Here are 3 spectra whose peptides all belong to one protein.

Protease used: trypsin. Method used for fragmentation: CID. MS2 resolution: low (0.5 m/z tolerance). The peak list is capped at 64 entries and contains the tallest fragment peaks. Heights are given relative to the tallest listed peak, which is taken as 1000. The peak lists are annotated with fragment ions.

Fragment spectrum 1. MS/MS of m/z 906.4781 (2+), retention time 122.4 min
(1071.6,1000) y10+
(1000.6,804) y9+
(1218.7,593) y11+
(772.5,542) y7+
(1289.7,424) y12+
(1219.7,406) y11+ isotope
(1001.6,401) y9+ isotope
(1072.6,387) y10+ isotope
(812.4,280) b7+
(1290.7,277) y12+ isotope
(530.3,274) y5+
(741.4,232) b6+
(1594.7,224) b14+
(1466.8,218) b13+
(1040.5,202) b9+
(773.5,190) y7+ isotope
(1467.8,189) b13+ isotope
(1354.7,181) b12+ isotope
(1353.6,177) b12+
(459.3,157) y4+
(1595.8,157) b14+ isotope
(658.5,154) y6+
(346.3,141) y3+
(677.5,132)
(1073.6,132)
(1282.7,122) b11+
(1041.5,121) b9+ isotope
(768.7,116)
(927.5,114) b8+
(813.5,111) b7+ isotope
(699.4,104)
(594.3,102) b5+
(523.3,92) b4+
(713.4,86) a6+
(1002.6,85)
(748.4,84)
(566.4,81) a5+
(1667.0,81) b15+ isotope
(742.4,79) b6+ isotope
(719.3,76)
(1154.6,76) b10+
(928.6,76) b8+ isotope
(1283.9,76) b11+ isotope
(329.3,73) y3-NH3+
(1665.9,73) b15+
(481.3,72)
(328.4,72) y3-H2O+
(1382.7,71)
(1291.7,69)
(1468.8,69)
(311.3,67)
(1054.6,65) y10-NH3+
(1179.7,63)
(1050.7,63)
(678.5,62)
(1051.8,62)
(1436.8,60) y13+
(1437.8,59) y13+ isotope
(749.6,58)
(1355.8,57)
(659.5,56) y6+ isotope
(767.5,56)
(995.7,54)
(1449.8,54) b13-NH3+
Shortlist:
1. IVYM(ox)AFADLNQALQAK	0.99

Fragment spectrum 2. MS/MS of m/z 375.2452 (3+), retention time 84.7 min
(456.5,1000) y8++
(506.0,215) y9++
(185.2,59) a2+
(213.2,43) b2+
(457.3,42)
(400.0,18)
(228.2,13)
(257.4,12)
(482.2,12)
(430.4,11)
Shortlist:
1. IVIRPDLGIK	0.99

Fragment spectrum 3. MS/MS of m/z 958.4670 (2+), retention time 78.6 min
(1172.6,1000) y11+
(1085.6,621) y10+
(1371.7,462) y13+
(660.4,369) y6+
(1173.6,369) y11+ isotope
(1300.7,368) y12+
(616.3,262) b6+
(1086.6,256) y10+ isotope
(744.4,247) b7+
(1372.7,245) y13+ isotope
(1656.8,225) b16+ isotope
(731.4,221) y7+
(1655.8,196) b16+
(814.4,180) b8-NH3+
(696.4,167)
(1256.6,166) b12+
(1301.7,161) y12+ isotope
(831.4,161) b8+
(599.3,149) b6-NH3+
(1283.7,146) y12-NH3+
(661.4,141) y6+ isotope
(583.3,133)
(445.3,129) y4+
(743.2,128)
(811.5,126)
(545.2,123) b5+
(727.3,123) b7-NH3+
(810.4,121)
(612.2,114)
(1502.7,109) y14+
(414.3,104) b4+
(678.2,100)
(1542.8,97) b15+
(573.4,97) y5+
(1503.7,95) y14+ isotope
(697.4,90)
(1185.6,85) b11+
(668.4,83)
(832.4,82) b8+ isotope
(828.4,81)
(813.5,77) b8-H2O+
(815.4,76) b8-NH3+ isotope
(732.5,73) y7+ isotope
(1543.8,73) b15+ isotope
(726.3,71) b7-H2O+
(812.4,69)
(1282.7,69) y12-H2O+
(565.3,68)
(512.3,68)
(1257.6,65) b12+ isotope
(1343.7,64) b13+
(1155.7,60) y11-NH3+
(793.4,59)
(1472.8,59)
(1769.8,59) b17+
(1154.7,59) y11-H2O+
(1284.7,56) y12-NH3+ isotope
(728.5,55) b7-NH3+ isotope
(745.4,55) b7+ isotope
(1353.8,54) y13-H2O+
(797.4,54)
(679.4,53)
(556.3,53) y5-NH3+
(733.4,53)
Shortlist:
1. NIDAMAQSEPQASQAINK	0.90
2. NIDAMAQSPEQASQAINK	0.05
Two adjacent residues could be the other way round.

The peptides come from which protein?
Myristoyl transferase (B9G79_05555, A0A1Z3N6P3, Bdellovibrio bacteriovorus).

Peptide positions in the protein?
IVIRPDLGIK (126-135), IVYMAFADLNQALQAK (178-193), NIDAMAQSEPQASQAINK (194-211).

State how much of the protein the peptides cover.
covered=44; length=343 residues; coverage=13%